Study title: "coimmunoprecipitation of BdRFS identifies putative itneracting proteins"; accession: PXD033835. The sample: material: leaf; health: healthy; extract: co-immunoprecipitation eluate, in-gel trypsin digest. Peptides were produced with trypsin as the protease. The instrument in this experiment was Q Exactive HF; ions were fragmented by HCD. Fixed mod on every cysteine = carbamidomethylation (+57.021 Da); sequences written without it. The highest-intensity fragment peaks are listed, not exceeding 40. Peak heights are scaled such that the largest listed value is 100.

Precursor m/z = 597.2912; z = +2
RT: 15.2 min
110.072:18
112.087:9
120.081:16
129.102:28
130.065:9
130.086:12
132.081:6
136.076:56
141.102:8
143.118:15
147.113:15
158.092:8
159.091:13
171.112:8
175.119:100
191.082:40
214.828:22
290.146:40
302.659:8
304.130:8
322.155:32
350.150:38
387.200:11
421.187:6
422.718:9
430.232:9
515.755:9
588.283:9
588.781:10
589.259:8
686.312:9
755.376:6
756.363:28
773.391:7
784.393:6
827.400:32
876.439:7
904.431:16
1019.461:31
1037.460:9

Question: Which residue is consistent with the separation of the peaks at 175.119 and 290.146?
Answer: The peaks are 115.027 apart, matching aspartate (D) with residue mass 115.027.

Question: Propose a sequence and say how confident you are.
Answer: YWAPTREDR
Confidence: confident
Competing matches: -

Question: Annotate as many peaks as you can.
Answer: y1 = 175.12 | y2 = 290.15 | y6 = 773.39 | y6++ = 387.20 | y7++ = 422.72 | y8++ = 515.76 | b2 = 350.15 | b3 = 421.19 | b7 = 904.43 | b8 = 1019.46 | y1-NH3 = 158.09 | y6-H2O = 755.38 | y6-NH3 = 756.36 | y7-NH3 = 827.40 | a2 = 322.16 | a7 = 876.44 | precursor-H2O++ = 588.28 | precursor-NH3++ = 588.78 | immonium R-NH3 = 112.09 | immonium Y = 136.08 | immonium W = 159.09

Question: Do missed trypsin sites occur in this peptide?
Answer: The sequence shows 1: after R6.

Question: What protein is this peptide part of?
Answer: Ribulose bisphosphate carboxylase/oxygenase activase, chloroplastic (LOC100836073, I1IJ15), residues 295 to 303 (shared; other genes: 1).

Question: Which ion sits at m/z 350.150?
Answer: Identity of m/z 350.150: b2 - the first 2 residues (YW), charge 1+.

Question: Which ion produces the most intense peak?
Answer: The peak at m/z 175.119 is y1: the last residue (R), charge 1+.